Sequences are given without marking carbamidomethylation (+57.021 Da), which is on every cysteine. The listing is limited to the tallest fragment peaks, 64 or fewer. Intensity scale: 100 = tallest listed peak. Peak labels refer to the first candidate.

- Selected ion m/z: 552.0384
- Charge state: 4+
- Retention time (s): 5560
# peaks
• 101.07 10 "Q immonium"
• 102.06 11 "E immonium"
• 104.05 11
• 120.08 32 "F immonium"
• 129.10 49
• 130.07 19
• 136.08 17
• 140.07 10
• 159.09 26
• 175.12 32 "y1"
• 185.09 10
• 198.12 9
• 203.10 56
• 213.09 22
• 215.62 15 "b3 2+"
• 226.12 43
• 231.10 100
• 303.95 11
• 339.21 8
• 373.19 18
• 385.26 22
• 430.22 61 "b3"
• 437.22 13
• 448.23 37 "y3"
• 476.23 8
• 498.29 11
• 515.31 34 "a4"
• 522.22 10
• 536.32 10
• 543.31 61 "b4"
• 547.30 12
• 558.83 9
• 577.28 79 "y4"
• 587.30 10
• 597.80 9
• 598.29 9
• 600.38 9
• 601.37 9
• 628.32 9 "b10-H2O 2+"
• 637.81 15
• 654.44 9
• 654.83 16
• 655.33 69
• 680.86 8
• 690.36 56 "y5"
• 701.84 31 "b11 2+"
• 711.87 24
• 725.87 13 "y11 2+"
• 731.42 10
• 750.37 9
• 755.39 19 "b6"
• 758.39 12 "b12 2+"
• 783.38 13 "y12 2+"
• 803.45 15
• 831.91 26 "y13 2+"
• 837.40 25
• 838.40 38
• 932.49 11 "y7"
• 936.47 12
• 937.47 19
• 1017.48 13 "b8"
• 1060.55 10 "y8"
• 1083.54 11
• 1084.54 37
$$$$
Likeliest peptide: RLCLPDFDKQELLECIR [0.90]
Precursor error: +7.4 ppm | Explained intensity: 40% | Bond coverage: 12 of 16 | Observed mass: 2204.124 Da
Likely also present: TELPQFVSYFQHR, 3+, precursor 551.28. Ions: b2 231.10, y4 587.30, y5 750.37, y6 837.40, y7 936.47, y8 1083.54

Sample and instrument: Biological source: Mus musculus. Sample details: genotype: wild type; health: healthy. The digesting enzyme was trypsin. Fragment spectra were generated by HCD and measured on Q Exactive HF-X.